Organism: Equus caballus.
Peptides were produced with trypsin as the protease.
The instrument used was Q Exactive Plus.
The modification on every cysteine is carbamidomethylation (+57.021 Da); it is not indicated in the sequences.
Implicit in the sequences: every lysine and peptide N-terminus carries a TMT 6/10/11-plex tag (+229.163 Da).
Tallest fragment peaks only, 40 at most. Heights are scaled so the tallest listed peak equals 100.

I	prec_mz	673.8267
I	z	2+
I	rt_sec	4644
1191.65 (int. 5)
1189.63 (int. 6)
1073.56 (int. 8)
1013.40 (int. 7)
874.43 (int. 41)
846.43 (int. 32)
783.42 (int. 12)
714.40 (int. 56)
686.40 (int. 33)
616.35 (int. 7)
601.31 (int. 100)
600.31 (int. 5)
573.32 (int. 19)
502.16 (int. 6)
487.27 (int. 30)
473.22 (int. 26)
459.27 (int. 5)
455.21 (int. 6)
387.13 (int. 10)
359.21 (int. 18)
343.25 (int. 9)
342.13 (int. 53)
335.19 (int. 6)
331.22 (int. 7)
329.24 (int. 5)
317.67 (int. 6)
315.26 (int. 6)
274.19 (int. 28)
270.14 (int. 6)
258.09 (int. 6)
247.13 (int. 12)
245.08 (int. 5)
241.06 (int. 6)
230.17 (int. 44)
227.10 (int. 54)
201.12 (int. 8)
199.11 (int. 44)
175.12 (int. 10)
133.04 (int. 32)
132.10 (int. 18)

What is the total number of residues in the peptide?
9 residues.

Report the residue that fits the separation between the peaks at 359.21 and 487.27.
The spacing of 128.06 matches glutamine (Q), whose residue mass is 128.06.

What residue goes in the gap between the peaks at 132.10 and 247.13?
A difference of 115.03 is observed; it matches aspartate (D), residue mass 115.03.

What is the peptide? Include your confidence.
EQNICPEDL
Match probability: 99%

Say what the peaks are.
132.10: y(1)
133.04: immonium C(cam)
199.11: PE-CO internal
227.10: PE internal
230.17: intact tag
245.08: ED internal
247.13: y(2)
258.09: CP internal
331.22: a(1)
342.13: PED internal
359.21: b(1)
387.13: CPE internal
455.21: y(4)-H2O
459.27: a(2)
473.22: y(4)
487.27: b(2)
502.16: CPED internal
573.32: a(3)
601.31: b(3)
686.40: a(4)
714.40: b(4)
846.43: a(5)
874.43: b(5)

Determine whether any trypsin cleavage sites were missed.
No.

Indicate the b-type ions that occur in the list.
b1, b2, b3, b4 and b5.

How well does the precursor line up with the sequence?
Calculated m/z: 673.8266; error: +0.1 ppm.